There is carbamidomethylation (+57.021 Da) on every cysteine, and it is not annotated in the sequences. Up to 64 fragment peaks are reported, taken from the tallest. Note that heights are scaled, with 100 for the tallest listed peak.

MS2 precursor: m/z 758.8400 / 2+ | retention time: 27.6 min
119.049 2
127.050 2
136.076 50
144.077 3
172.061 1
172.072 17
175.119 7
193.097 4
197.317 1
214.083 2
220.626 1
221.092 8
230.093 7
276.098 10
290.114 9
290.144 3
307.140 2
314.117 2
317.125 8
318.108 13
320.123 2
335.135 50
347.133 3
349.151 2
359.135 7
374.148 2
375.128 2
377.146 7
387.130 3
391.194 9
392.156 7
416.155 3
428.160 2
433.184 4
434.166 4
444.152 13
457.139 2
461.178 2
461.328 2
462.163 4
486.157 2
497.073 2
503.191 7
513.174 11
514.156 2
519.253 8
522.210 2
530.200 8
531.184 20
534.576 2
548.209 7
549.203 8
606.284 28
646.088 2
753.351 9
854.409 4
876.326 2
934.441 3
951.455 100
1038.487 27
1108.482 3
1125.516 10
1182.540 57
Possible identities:
1) NGYGSSPTFSQTDR	99%
Mods: none; Theoretical neutral mass: 1515.6590 Da; Explained intensity: 73%; From protein: Epidermal growth factor receptor kinase substrate 8 (EPS8, Q12929); Position in protein: 20-33; Order not shown by the fragments: N1-G2
Assignments: 136.076: imm Y; 144.077: a2; 172.072: b2; 175.119: y1; 193.097: int(GY-28); 221.092: int(GY); 290.144: y2; 307.140: a3; 317.125: b3-18; 318.108: b3-17; 335.135: b3; 374.148: b4-18; 375.128: b4-17; 391.194: y3; 392.156: b4; 461.178: b5-18; 462.163: b5-17; 519.253: y4; 548.209: b6-18; 606.284: y5; 753.351: y6; 854.409: y7; 951.455: y8; 1038.487: y9; 1125.516: y10; 1182.540: y11

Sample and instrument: Taxon: Homo sapiens. Fragmentation = HCD.